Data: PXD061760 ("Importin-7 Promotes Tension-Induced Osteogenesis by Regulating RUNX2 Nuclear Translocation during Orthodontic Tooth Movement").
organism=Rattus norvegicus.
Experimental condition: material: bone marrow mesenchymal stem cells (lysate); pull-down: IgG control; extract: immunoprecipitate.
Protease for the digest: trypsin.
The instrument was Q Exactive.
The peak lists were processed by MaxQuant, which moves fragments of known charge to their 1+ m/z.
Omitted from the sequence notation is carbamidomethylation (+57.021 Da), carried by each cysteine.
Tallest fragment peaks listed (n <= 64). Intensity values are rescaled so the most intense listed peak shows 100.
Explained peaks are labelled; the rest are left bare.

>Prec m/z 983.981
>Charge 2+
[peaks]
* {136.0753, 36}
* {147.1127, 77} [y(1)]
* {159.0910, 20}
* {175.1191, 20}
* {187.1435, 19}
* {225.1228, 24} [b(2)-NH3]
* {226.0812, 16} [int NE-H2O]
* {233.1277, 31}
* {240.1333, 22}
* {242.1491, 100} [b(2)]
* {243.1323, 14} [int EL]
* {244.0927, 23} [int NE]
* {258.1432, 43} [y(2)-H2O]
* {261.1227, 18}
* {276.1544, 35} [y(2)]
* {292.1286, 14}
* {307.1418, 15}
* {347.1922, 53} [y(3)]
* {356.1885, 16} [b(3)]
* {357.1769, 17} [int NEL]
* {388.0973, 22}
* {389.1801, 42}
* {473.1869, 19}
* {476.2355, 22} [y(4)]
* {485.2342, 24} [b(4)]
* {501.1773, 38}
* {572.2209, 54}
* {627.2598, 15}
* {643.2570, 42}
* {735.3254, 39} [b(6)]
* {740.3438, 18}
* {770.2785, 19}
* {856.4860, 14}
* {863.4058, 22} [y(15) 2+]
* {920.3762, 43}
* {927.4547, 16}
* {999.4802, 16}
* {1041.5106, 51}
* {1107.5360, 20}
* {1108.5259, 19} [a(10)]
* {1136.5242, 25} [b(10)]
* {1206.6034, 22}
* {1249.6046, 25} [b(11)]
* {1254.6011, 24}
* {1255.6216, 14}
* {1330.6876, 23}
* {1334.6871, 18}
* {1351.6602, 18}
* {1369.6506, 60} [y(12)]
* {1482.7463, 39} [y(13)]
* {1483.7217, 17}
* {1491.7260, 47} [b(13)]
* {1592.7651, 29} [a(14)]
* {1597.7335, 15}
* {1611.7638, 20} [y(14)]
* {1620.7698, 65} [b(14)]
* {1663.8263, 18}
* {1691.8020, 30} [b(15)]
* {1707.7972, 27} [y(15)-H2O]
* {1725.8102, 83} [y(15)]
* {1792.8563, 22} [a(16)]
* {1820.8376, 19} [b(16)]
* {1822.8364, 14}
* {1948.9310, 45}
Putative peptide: LQNELDNVSTLLEEAEK plus a sodium ion in place of a proton (+21.982 Da), site not determined
Confidence: highly likely, 90%
Also possible: none
Protein match: Myosin-10 (Myh10, Q9JLT0) | Protein positions: 1285-1301 | Organism: Rattus norvegicus | Neutral mass: 1965.947 Da